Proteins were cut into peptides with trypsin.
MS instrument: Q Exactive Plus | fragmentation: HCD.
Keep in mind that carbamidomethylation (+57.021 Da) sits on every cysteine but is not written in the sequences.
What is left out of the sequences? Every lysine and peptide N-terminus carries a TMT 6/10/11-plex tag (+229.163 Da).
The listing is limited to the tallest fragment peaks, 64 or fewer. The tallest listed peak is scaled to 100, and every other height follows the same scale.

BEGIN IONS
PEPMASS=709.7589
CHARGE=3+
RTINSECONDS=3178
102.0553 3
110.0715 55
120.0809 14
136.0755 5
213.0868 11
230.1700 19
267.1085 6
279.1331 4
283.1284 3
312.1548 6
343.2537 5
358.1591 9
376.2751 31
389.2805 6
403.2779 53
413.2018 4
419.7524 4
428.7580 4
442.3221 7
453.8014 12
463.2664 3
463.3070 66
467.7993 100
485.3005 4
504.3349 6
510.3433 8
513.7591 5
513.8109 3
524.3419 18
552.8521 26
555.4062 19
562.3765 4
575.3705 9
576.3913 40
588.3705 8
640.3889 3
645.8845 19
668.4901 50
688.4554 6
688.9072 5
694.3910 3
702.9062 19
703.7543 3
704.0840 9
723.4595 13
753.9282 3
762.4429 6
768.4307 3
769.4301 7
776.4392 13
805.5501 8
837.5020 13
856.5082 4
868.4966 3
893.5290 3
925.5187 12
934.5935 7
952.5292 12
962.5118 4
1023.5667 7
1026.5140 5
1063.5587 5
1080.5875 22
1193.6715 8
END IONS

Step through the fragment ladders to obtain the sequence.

The precursor has m/z 709.7589 and charge 3+, which gives a neutral mass of 2126.255 Da.

From a start of water plus a proton (19.018), the y ions read from the C-terminal end:
y1 376.2751: +357.2573 = K(+229.16)
y2 463.3070: +87.0319 = S
y3 576.3913: +113.0843 = L/I
y4 723.4595: +147.0682 = F
y5 837.5020: +114.0425 = N
y6 952.5292: +115.0272 = D
y7 1023.5667: +71.0375 = A
y8 1080.5875: +57.0208 = G
y9 1193.6715: +113.0840 = L/I
From the final y ion to the whole peptide (MH+): 933.59 = an unresolved gap

In the b series, reading runs from the N-terminus and begins at a proton (1.007):
b1 343.2537: +342.2464 = L/I with the terminal +229.16
b2 442.3221: +99.0684 = V
b3 555.4062: +113.0841 = L/I
b4 668.4901: +113.0839 = L/I
b5 805.5501: +137.0600 = H
b6 934.5935: +129.0434 = E

It matches LVLLHEIGADNFISK, which is 2126.251 Da by calculation. These steps cannot tell L from I.

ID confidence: 99%
Fragment ions: 102.06: imm. E, 110.07: imm. H, 120.08: imm. F, 230.17: tag ion, 267.11: internal-HE, 343.25: b1, 376.28: y1, 403.28: b5 2+, 442.32: b2, 463.31: y2, 467.80: b6 2+, 524.34: b7 2+, 552.85: b8 2+, 555.41: b3, 576.39: y3, 588.37: b9 2+, 645.88: b10 2+, 668.49: b4, 694.39: b11-NH3 2+, 702.91: b11 2+, 703.75: parent-H2O 3+, 704.08: parent-NH3 3+, 723.46: y4, 776.44: b12 2+, 805.55: b5, 837.50: y5, 934.59: b6, 952.53: y6, 1023.57: y7, 1063.56: y8-NH3, 1080.59: y8, 1193.67: y9